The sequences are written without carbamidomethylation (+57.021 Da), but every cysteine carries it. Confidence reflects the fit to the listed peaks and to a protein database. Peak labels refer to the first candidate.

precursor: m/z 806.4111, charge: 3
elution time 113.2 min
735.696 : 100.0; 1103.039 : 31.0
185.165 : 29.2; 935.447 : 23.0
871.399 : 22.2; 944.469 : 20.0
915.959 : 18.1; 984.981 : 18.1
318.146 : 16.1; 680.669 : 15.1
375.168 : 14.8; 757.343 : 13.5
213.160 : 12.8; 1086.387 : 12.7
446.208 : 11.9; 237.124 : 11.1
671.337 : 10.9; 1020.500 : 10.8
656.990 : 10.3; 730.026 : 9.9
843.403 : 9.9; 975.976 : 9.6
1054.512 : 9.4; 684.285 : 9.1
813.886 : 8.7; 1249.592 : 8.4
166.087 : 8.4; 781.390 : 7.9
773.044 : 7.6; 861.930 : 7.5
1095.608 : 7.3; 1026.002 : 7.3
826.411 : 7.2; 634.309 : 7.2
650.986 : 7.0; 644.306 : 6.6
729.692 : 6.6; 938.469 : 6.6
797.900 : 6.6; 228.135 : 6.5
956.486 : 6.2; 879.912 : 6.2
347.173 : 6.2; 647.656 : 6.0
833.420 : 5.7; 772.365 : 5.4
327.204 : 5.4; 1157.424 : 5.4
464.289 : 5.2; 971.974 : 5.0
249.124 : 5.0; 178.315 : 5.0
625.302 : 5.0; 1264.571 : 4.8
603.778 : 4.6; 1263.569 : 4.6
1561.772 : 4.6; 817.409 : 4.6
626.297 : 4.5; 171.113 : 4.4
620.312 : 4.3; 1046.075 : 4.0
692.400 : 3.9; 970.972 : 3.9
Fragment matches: 166.087: y1 | 185.165: a2 | 213.160: b2 | 237.124: y2 | 318.146: internal-PGY | 375.168: internal-PGYG | 464.289: y4 | 625.302: y11 2+ | 692.400: y6 | 735.696: y22 3+ | 781.390: y15 2+ | 915.959: y18 2+ | 938.469: y8 | 944.469: y19 2+ | 1026.002: y20 2+ | 1054.512: y21 2+ | 1103.039: y22 2+ | 1249.592: y11 | 1561.772: y15
Ranked matches:
#1 IVPGYGPTAGAAISSHMDIDKVAF: 0.99
Monoisotopic mass: 2416.2097 Da
Intensity explained: 47%
Bonds covered: 12 of 23
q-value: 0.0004
From protein: Aldehyde dehydrogenase 1A1 (ALDH1A1, P00352)
Position in protein: 221-244
Neutral mass: 2416.211 Da
Termini: one end was not made by the enzyme

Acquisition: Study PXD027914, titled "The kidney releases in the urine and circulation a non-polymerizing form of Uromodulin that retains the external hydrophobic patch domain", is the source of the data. Species of origin: Homo sapiens. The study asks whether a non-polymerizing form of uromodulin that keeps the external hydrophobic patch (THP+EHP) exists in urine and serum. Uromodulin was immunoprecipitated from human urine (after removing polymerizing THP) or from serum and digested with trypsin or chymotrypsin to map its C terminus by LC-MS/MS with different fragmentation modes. Sample conditions: method: Orbitrap Fusion Lumos, chymotrypsin digest, EThcD. The enzyme used for digestion was chymotrypsin. Peptide fragmentation: HCD.